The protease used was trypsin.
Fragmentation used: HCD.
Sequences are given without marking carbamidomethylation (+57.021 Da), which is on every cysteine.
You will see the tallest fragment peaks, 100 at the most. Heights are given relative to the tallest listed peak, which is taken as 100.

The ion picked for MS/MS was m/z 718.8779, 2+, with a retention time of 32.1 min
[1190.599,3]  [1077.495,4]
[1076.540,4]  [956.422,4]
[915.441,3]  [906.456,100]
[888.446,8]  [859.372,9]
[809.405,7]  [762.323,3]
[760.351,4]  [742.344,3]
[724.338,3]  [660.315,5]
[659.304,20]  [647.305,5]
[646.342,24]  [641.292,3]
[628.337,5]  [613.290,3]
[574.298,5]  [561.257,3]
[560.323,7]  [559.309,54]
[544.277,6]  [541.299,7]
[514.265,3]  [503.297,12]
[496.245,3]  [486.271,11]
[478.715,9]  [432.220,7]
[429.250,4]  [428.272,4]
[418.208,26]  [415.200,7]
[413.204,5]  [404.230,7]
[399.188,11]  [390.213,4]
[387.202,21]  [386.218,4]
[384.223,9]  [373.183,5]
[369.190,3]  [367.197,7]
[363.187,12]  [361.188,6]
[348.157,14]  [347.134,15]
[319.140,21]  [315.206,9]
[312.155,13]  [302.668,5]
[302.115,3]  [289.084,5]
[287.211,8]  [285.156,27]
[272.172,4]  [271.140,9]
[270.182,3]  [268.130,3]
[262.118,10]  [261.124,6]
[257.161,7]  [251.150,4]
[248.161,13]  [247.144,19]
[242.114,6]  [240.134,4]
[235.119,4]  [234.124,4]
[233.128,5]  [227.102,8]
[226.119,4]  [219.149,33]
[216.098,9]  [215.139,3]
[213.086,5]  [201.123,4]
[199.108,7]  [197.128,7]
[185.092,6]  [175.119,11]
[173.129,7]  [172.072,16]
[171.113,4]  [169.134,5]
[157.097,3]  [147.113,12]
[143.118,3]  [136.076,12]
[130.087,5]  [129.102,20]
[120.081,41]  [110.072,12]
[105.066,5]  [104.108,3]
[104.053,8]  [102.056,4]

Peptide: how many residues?
13 residues.

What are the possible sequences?
VFNGIPYSPVDTK (confident, 99%)

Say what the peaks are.
147.113,y1
248.161,y2
363.187,y3
559.309,y5
646.342,y6
809.405,y7
906.456,y8
1190.599,y11
247.144,b2
361.188,b3
418.208,b4
129.102,y1-H2O
130.087,y1-NH3
541.299,y5-H2O
888.446,y8-H2O
514.265,b5-NH3
219.149,a2
390.213,a4
143.118,GI-CO internal
157.097,SP-CO internal
169.134,PV-CO internal
171.113,GI internal
172.072,NG internal
185.092,SP internal
197.128,PV internal
233.128,PY-CO internal
234.124,FN-CO internal
261.124,PY internal
262.118,FN internal
285.156,NGI internal
312.155,PVD internal
319.140,FNG internal
348.157,PYS internal
399.188,SPVD internal
413.204,PVDT internal
432.220,FNGI internal
544.277,PYSPV internal
659.304,PYSPVD internal
120.081,immonium F
136.076,immonium Y

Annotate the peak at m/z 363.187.
That peak, m/z 363.187, is y3: the last 3 residues (DTK), charge 1+.

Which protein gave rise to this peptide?
Endoplasmic reticulum oxidoreductin 1 (EmuJ_000245100, A0A087W1W7), residues 222 to 234.

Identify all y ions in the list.
y1, y2, y3, y5, y6, y7, y8 and y11.